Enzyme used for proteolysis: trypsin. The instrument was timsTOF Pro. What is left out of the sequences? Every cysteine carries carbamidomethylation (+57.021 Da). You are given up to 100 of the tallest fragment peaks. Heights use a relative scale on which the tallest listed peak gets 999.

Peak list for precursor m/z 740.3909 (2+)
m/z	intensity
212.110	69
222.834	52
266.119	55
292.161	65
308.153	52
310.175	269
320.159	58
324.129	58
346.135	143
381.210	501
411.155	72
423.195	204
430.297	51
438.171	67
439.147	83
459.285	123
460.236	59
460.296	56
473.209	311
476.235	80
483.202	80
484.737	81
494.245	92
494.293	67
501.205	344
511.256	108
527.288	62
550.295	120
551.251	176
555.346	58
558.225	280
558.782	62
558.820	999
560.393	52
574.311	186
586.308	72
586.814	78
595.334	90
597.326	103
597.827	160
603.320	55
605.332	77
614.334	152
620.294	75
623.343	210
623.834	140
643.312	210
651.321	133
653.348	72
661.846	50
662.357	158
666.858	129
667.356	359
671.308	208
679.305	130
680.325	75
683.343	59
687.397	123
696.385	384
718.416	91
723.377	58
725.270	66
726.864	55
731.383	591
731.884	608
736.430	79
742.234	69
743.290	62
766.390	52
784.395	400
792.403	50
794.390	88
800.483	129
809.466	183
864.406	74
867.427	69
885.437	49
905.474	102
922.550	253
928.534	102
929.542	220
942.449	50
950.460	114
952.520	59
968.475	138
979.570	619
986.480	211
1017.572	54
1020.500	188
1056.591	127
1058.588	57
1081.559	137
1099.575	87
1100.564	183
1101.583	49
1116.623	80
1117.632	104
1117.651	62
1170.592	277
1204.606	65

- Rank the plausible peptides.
  1. FSEHGLLTTIAYK [99%]

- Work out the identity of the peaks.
  y2-H2O+ = 292.161 | y2+ = 310.175 | int(EHG) = 324.129 | b3-H2O+ = 346.135 | y3+ = 381.210 | int(SEHG) = 411.155 | a4+ = 473.209 | b4-H2O+ = 483.202 | b9-H2O++ = 484.737 | y4+ = 494.293 | b4+ = 501.205 | b10++ = 550.295 | b5+ = 558.225 | y10++ = 558.820 | y5+ = 595.334 | y11-H2O++ = 614.334 | y11++ = 623.343 | a6+ = 643.312 | y12++ = 666.858 | b6+ = 671.308 | y6+ = 696.385 | precursor-H2O++ = 731.383 | precursor-NH3++ = 731.884 | b7-H2O+ = 766.390 | b7+ = 784.395 | y7+ = 809.466 | b8-H2O+ = 867.427 | b8+ = 885.437 | y8+ = 922.550 | b9-H2O+ = 968.475 | y9+ = 979.570 | b9+ = 986.480 | b10-H2O+ = 1081.559 | b10+ = 1099.575 | y10+ = 1116.623 | y10+ M+1 = 1117.632 | b11+ = 1170.592

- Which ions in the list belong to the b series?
  b4, b5, b6, b7, b8, b9, b10 and b11.